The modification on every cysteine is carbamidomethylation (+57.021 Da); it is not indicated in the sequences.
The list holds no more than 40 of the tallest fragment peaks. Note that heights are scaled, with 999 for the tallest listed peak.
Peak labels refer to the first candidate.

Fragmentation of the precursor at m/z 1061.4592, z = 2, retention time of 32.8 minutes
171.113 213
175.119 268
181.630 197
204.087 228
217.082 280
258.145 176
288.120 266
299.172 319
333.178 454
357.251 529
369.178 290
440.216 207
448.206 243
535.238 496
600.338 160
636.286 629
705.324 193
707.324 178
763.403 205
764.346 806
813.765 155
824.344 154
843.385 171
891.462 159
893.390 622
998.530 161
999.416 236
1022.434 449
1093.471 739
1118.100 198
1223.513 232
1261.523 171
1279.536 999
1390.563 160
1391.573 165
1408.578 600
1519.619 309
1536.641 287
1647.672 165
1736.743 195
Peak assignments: [(333.178, "y3 +GEK"), (448.206, "y4 +D"), (535.238, "y5 +S"), (636.286, "y6 +T"), (707.324, "y7 +A"), (764.346, "y8 +G"), (893.390, "y9 +E"), (1022.434, "y10 +E"), (1093.471, "y11 +A"), (1279.536, "y13 +GE"), (1408.578, "y14 +E"), (1536.641, "y15 +Q"), (171.113, "b2 +GL"), (258.145, "b3 +S"), (843.385, "b8"), (1261.523, "y13-H2O"), (1390.563, "y14-H2O"), (1519.619, "y15-NH3"), (1647.672, "y16-NH3"), (824.344, "y16-NH3++"), (369.178, "b4-H2O"), (440.216, "b5-H2O"), (217.082, "int SE"), (288.120, "int SEA"), (1391.573, "y14-H2O isotope")]
First choice: GLSEAQQEGEAEEGATSDGEK
Confidence: 0.99
Other contenders: nothing close
Modifications: none; Formula: C83H132N24O41; Calculated mass: 2120.8982 Da; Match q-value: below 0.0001; Stretches of unproven order: G1-L2, E4-Q6, G9-E10, G19-K21

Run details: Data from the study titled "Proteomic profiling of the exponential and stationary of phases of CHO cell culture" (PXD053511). In terms of species, the sample is from Cricetulus griseus. Sample details: strain: CHO-K1GS (non-antibody producing); material: cell pellet; medium: CD FortiCHO with 4 mM L-glutamine; treatment: cycloheximide before harvest; dose: 100 µg/ml for 5 min; time: 96 h (exponential phase). Digestion enzyme: trypsin. Fragmentation: HCD; instrument: Orbitrap Eclipse.